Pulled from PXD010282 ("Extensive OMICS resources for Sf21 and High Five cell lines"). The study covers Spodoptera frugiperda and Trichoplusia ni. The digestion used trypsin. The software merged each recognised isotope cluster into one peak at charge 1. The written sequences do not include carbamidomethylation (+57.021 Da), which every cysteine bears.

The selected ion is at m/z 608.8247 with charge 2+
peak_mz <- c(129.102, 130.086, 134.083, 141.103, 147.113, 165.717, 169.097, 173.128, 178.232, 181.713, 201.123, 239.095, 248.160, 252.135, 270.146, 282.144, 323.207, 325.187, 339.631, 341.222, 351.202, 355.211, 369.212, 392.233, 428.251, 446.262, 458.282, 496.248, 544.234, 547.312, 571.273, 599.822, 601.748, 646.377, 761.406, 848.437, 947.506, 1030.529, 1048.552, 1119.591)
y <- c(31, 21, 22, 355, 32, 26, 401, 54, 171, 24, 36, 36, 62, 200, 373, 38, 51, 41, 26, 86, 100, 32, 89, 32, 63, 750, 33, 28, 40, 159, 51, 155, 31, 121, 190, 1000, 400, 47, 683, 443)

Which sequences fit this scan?
PATVSDVTPTTK
Estimated confidence: almost certain, 99%
Alternative assignments: n/a

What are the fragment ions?
  129.102 y(1)-H2O
  130.086 y(1)-NH3
  141.103 a(2)
  147.113 y(1)
  169.097 b(2)
  173.128 int. TV-CO
  201.123 int. TV
  248.160 y(2)
  252.135 b(3)-H2O
  270.146 b(3)
  351.202 b(4)-H2O
  369.212 b(4)
  428.251 y(4)-H2O
  446.262 y(4)
  547.312 y(5)
  571.273 b(6)
  599.822 precursor-H2O 2+
  646.377 y(6)
  761.406 y(7)
  848.437 y(8)
  947.506 y(9)
  1048.552 y(10)
  1119.591 y(11)

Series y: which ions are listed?
y1, y2, y4, y5, y6, y7, y8, y9, y10 and y11.

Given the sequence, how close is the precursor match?
Calc. m/z 608.8246, error +0.1 ppm.